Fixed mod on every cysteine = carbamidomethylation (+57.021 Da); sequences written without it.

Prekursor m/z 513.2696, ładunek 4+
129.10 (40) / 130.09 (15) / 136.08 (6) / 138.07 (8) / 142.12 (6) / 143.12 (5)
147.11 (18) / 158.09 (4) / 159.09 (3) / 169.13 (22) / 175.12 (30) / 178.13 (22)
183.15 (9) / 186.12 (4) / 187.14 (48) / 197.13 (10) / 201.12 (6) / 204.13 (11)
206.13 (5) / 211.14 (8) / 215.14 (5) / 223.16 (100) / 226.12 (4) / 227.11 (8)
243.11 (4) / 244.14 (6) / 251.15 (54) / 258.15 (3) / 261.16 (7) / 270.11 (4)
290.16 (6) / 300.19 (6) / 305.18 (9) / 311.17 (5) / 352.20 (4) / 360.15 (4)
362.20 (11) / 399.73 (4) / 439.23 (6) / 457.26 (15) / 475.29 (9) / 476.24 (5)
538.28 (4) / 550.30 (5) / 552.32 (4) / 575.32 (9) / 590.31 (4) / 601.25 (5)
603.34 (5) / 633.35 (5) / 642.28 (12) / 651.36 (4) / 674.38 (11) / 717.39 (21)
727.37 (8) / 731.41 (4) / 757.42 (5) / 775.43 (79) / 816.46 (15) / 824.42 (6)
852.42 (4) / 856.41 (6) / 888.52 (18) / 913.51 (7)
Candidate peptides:
#1 TISRPGDEPLKEHDGITGK | probable
Theoretical neutral mass: 2049.0491 Da; Intensity explained: 24%; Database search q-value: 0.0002; From protein: tRNA/rRNA methyltransferase (PMI0401, B4EUY2); Organism: Proteus mirabilis; Observed mass: 2049.049 Da; Stretches of unproven order: T1-I2, S3-D7, P9-H13, G15-I16
Explained peaks:
  129.10 y1-H2O
  130.09 y1-NH3
  147.11 y1
  186.12 y2-H2O
  187.14 a2
  197.13 b2-H2O
  201.12 y4-NH3++
  204.13 y2
  215.14 b2
  305.18 y3
  475.29 y5
  590.31 y6
  727.37 b7
  856.41 b8

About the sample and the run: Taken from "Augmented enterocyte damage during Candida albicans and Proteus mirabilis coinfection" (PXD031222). Organisms in this study: Candida albicans and Proteus mirabilis HI4320. Sample details: strain: HI4320; medium: KBM cell culture medium; treatment: none (unconditioned medium); time: 5 h. Cleavage enzyme: trypsin. Instrument | Q Exactive HF.